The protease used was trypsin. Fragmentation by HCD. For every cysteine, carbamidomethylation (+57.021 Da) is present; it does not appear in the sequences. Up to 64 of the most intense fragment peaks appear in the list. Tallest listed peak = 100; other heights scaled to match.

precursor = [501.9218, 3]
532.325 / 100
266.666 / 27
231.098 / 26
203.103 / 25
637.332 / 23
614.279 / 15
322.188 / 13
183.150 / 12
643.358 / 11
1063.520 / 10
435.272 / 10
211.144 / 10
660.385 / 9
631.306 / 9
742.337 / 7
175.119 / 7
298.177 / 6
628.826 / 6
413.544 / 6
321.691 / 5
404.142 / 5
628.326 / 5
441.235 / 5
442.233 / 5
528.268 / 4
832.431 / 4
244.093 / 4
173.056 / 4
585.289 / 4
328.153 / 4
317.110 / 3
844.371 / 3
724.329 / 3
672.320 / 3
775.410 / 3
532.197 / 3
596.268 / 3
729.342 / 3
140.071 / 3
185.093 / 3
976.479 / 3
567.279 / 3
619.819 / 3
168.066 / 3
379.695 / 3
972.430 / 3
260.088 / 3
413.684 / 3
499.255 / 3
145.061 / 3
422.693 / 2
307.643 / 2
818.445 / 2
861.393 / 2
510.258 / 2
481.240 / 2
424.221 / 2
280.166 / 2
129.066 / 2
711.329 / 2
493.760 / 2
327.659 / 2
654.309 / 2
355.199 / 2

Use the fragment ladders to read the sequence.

Precursor: m/z 501.9218; charge: 3+; neutral mass: 1502.744 Da.

Starting from water plus a proton (19.018), the y series reads from the C-terminus:
y1 175.119: +156.101 = R
y2 322.188: +147.069 = F
y3 435.272: +113.084 = L/I
y4 532.325: +97.053 = P
y5 660.385: +128.060 = Q
y6 775.410: +115.025 = D
y7 832.431: +57.021 = G
y9 976.479: +144.048 = a gap that fits G + S (order open)
y10 1063.520: +87.041 = S
MH+ minus the last y ion: 440.23 = a stretch of undetermined residues

b ladder from the N-terminus, baseline proton = 1.007:
b2 231.098: +230.091 = a gap that fits E + T, or M + V (order open)
b3 328.153: +97.055 = P
b4 441.235: +113.082 = L/I
b5 528.268: +87.033 = S
b6 585.289: +57.021 = G
b7 672.320: +87.031 = S
b8 729.342: +57.022 = G
b9 844.371: +115.029 = D
b10 972.430: +128.059 = Q

Result: {230.091}PLSGSGDQPLFR, incomplete where a mass is shown. Mass does not tell L from I, so L stands for either.

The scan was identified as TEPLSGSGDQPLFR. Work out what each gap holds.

The gap of 230.091 is TE, calculated 230.090.
The peptide's calculated mass is 1502.737 Da.

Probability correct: 99%
Explained peaks: 145.06 int SG, 173.06 int GD, 175.12 y1, 183.15 int PL-CO, 203.10 a2, 211.14 int PL, 231.10 b2, 244.09 int DQ, 260.09 int SGD, 266.67 y4^2, 280.17 int PLS-H2O, 298.18 int PLS, 317.11 int GSGD, 322.19 y2, 328.15 b3, 355.20 int PLSG, 379.70 y6-NH3^2, 435.27 y3, 441.24 b4, 442.23 int PLSGS, 499.26 int PLSGSG, 510.26 b5-H2O, 528.27 b5, 532.33 y4, 567.28 b6-H2O, 585.29 b6, 628.33 y12-H2O^2, 628.83 y12-H2O^2 isotope, 637.33 y12^2, 643.36 y5-NH3, 654.31 b7-H2O, 660.39 y5, 672.32 b7, 711.33 b8-H2O, 729.34 b8, 775.41 y6, 832.43 y7, 844.37 b9, 972.43 b10, 976.48 y9, 1063.52 y10